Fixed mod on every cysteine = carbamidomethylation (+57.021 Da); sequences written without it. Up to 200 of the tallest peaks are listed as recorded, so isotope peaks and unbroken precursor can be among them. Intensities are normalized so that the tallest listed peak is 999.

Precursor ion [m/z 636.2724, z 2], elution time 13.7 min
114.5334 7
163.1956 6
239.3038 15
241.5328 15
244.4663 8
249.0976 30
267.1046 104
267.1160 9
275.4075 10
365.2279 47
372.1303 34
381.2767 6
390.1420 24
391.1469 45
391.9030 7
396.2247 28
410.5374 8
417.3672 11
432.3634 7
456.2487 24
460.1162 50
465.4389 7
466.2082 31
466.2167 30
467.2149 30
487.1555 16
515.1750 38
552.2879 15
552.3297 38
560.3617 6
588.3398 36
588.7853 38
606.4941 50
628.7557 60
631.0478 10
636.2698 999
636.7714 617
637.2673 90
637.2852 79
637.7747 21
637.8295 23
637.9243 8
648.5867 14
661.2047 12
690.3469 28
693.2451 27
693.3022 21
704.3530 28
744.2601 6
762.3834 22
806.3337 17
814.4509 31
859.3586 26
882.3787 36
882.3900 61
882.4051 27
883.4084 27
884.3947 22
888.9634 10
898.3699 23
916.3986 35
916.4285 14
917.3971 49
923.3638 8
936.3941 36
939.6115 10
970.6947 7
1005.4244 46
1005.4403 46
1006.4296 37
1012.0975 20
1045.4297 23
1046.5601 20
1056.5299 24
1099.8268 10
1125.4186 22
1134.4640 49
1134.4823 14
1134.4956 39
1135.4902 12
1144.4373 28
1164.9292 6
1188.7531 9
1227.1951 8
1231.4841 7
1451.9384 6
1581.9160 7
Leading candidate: HEAQLSTDY[+79.9663]K
How sure: 99%
Other candidates: none
Mods: phosphorylation on Y9
Formula: C51H79N14O22P
Calculated monoisotopic mass: 1270.5231 Da
Share of listed intensity explained: 58%
Bonds covered: 6 of 9
From protein: Tetratricopeptide repeat protein 28 (TTC28, Q96AY4)
Taxon: Homo sapiens
Residues whose order the peaks leave open: A3-Q4, S6-D8
What each peak is: y2 390.1420; y5 693.2451; y6 806.3337; y8 1005.4244; y9 1134.4640; b2 267.1046; b8 882.3900; b9 1125.4186; y2-18 372.1303; y3-18 487.1555; b2-18 249.0976; precursor^2 636.2698; precursor^2 iso1 636.7714; precursor^2 iso2 637.2673; precursor^2 iso3 637.7747; y8 iso1 1006.4296

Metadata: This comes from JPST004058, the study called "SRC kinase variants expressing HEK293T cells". The sample material stems from Homo sapiens. The sample: strain: HEK293T; material: cell lysate; extract: TiO2 phosphopeptide enrichment. Protease: trypsin.